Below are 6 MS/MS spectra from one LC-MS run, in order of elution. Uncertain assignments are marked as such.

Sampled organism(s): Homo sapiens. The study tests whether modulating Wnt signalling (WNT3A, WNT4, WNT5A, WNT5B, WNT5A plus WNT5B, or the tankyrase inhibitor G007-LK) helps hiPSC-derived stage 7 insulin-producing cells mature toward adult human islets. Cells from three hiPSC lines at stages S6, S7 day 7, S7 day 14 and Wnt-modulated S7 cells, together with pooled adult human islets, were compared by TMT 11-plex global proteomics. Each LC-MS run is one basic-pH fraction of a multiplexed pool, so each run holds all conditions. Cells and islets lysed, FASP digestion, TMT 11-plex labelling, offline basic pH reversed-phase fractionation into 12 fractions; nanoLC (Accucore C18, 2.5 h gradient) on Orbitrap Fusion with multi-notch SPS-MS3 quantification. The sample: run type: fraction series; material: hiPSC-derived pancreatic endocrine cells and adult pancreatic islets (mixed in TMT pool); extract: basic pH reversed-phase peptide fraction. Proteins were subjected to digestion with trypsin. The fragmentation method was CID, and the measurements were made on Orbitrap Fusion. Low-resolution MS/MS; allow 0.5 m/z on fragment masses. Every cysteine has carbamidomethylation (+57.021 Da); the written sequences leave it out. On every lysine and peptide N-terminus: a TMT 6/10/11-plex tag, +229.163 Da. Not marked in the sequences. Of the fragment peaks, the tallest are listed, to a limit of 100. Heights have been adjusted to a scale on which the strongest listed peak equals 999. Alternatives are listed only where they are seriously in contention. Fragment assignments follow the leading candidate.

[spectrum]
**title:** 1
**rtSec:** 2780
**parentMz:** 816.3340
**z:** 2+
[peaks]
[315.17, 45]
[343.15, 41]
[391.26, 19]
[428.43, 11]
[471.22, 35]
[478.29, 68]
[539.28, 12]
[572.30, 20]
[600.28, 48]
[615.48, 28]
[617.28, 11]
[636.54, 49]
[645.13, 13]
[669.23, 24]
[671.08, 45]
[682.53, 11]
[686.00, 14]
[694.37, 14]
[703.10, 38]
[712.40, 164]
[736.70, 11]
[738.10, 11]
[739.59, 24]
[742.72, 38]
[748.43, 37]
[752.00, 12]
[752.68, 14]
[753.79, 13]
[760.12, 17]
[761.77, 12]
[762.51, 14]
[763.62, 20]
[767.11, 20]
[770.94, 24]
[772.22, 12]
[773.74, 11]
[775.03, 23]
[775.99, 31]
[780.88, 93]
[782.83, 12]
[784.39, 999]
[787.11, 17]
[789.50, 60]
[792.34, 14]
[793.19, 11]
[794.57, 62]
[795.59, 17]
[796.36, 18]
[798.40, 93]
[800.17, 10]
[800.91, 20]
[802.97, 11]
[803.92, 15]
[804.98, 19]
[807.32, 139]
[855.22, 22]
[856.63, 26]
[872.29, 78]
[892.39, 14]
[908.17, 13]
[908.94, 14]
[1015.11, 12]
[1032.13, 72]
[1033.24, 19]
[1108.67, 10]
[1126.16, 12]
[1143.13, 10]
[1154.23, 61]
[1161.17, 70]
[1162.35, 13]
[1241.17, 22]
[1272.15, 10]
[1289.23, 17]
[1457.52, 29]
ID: unknown

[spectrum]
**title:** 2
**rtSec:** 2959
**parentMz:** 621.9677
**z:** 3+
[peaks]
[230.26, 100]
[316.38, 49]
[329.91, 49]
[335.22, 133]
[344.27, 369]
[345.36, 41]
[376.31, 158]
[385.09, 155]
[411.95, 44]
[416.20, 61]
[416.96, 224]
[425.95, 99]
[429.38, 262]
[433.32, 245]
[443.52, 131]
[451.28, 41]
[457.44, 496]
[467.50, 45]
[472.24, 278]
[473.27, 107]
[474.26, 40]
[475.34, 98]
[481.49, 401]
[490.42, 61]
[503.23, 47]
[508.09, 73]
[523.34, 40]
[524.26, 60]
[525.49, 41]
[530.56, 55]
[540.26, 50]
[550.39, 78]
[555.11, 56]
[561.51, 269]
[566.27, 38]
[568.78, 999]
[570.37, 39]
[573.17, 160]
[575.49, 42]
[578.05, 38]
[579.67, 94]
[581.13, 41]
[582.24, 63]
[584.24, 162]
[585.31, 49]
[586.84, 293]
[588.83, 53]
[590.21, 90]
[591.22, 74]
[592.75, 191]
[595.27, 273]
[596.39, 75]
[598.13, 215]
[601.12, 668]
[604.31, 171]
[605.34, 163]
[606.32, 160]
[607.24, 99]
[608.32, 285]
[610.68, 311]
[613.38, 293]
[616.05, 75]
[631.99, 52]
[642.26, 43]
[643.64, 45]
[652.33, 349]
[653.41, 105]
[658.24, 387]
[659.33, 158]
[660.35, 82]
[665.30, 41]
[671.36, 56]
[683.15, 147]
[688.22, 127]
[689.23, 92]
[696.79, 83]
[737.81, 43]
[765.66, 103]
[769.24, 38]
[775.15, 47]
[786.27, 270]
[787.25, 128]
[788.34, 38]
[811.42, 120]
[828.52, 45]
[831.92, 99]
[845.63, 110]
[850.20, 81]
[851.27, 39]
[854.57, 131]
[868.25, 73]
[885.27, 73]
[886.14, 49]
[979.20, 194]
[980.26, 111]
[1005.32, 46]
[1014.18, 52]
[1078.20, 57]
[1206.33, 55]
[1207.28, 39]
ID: unknown

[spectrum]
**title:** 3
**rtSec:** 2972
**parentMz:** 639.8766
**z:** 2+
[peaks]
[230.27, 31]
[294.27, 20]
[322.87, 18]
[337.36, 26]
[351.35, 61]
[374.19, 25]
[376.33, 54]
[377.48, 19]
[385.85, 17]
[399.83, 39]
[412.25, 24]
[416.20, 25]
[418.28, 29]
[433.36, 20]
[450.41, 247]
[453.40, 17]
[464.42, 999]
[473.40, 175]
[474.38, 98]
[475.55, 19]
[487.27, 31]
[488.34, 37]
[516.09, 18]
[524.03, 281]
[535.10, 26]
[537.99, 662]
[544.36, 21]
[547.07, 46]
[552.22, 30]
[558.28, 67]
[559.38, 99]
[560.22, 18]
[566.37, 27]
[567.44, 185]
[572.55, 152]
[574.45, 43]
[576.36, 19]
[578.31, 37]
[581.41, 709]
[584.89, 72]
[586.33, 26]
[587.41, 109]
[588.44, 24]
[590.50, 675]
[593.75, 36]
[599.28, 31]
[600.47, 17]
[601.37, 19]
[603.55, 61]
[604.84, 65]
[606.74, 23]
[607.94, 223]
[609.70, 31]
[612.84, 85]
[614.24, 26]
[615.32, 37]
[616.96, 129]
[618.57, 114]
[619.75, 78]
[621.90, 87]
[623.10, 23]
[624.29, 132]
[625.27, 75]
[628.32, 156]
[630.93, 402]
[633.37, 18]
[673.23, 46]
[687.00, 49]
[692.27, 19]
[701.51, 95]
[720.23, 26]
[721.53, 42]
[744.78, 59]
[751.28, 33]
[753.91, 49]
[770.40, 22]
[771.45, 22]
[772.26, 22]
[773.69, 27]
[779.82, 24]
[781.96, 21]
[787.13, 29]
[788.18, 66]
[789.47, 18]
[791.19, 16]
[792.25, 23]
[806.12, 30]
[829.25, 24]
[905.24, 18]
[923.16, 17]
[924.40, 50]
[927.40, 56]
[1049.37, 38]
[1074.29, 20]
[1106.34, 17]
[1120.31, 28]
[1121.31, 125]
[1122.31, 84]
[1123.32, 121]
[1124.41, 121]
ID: not identified

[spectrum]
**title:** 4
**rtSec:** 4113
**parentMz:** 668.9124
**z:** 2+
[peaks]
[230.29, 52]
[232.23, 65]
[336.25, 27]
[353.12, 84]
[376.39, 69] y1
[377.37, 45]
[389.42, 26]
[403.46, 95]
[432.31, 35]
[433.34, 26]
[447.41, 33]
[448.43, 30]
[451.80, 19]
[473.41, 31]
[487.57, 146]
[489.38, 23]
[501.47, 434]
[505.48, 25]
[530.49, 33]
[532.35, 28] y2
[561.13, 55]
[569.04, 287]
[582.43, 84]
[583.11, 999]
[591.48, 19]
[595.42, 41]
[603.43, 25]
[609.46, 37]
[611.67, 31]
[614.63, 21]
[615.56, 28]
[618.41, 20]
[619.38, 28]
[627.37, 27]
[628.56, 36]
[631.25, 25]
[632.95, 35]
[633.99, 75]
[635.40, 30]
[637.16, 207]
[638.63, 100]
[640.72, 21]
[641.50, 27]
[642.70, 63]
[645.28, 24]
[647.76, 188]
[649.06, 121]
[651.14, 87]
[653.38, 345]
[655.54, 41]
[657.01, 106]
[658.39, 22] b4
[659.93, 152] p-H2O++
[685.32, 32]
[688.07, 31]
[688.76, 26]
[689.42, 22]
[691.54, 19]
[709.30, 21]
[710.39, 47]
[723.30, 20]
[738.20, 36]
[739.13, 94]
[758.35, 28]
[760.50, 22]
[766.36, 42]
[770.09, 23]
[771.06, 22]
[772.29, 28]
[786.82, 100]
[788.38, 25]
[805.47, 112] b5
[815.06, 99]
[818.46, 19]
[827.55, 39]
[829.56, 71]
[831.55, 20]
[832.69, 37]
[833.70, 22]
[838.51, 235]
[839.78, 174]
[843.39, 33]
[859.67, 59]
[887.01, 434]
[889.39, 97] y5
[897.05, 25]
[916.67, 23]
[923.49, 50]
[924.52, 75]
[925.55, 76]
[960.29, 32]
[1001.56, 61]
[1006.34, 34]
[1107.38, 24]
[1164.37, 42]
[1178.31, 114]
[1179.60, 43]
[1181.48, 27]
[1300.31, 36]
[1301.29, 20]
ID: M[+15.9949]ALPFRK
Match confidence: 75%
Lower-ranked matches: something unlisted (25%)

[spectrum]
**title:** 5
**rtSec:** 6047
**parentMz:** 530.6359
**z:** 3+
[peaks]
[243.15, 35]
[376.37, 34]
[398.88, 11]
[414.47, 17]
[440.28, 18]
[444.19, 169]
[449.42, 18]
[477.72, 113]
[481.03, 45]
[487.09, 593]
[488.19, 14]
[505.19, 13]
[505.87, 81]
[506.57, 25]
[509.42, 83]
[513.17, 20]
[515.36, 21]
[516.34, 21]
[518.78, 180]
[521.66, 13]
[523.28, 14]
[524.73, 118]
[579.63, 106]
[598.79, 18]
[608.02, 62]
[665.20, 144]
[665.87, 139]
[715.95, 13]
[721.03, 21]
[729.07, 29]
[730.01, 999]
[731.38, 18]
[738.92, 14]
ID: unidentified

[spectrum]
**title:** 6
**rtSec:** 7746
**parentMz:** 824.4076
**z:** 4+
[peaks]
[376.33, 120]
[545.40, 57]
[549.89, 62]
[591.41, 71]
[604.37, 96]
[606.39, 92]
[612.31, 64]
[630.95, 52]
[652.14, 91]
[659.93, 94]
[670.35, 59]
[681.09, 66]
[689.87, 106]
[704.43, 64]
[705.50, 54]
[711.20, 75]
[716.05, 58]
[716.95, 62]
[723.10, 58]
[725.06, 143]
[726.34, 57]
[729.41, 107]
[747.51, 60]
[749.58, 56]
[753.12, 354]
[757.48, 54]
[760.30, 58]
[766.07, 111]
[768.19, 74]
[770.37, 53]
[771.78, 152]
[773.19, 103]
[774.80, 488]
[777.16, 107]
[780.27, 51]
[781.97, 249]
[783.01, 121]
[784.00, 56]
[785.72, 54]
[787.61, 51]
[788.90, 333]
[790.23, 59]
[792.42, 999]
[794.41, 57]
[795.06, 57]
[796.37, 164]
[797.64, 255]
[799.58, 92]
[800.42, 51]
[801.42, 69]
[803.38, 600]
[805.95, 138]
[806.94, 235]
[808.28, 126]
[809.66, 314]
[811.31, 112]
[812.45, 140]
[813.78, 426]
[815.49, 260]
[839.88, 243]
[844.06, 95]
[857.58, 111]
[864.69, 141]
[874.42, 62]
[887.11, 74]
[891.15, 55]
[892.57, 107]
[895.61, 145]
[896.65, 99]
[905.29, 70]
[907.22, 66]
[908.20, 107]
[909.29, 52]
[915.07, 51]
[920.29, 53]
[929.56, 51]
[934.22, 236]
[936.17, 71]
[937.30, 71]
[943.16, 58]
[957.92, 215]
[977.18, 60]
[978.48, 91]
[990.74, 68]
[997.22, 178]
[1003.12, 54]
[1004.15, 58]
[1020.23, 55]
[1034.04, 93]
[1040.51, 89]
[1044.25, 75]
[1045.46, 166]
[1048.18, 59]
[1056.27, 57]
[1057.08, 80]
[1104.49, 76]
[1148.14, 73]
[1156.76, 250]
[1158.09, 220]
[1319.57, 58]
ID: unknown